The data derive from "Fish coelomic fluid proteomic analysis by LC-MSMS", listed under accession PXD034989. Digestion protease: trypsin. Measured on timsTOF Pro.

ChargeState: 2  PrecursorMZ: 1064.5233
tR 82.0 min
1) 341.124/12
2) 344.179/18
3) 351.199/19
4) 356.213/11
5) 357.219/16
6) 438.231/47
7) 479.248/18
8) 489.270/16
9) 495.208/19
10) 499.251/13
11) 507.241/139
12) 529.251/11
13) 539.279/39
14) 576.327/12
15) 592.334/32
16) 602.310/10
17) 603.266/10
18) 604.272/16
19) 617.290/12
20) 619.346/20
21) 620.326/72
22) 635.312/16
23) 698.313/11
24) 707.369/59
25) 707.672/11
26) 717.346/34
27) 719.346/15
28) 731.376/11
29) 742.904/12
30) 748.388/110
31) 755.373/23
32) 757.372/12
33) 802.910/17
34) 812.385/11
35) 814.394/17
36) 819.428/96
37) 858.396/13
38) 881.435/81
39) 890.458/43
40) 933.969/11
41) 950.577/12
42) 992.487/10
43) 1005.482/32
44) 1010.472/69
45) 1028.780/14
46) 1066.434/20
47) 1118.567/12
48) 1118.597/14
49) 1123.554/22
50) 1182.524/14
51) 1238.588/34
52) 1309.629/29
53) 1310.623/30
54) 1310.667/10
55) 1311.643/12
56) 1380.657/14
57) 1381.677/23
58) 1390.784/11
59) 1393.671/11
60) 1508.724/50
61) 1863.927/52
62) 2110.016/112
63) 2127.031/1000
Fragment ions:
344.179,int. TLE
351.199,y3+
438.231,y4+
479.248,a4+
507.241,b4+
539.279,y5+
592.334,a5+
602.310,b5-H2O+
620.326,b5+
748.388,b6+
819.428,b7+
881.435,y9+
890.458,b8+
1005.482,b9+
1010.472,y10+
1118.567,b10+
1123.554,y11+
1238.588,y12+
1309.629,y13+
1310.623,y13+ isotope
1380.657,y14+
1508.724,y15+
1863.927,y18+
Possible identities:
- YTLEIQAADLEGDGLTSFGK (0.99)
Elemental formula: C94H146N22O34 | Mass error: -2.4 ppm | Share of listed intensity explained: 39% | Backbone bonds with an ion: 12 of 19 | Protein: Cadherin-1 (LOC106562057, A0A1S3KU01) | Residues: 344-363 | Stretches of unproven order: Y1-T2, L3-E4, G12-L15, F18-K20